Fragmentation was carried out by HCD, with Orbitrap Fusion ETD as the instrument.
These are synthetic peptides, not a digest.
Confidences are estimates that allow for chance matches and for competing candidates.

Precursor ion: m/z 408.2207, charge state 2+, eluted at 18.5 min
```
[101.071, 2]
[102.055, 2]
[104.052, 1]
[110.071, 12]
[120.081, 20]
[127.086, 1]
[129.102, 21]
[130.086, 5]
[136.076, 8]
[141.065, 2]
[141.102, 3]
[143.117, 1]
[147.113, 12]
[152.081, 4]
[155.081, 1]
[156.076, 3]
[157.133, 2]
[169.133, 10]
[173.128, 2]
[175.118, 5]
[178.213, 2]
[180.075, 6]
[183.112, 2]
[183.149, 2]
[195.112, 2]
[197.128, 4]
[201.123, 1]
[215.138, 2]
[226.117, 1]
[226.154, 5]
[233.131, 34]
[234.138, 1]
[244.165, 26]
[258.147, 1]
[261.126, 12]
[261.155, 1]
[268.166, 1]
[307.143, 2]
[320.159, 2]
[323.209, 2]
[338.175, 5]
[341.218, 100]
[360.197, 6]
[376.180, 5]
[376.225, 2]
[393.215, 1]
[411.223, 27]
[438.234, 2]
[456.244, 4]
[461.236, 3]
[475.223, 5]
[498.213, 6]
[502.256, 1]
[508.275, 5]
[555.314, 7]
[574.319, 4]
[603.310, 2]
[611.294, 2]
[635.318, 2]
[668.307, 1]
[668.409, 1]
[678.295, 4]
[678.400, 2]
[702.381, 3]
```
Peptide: M(ox)IVDPPK
P(correct): 0.99
Modifications: oxidation on M1; Calculated mass: 814.4259 Da; Precursor error: +1.2 ppm; Matched intensity: 66%; Bond coverage: 5 of 6; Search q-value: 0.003; Precursor neutral mass: 814.427 Da; Peptide ends: one end was not made by the enzyme
Explained peaks: 147.113 y1, 244.165 y2, 341.218 y3, 456.244 y4, 555.314 y5, 261.126 b2, 360.197 b3, 475.223 b4, 129.102 y1-H2O, 130.086 y1-NH3, 226.154 y2-H2O, 323.209 y3-H2O, 438.234 y4-H2O, 197.128 b2-CH4SO, 411.223 b4-CH4SO, 508.275 b5-CH4SO, 233.131 a2, 376.225 p-CH4SO++, 195.112 internal PP, 104.052 Imm-M, 234.138 a2 iso1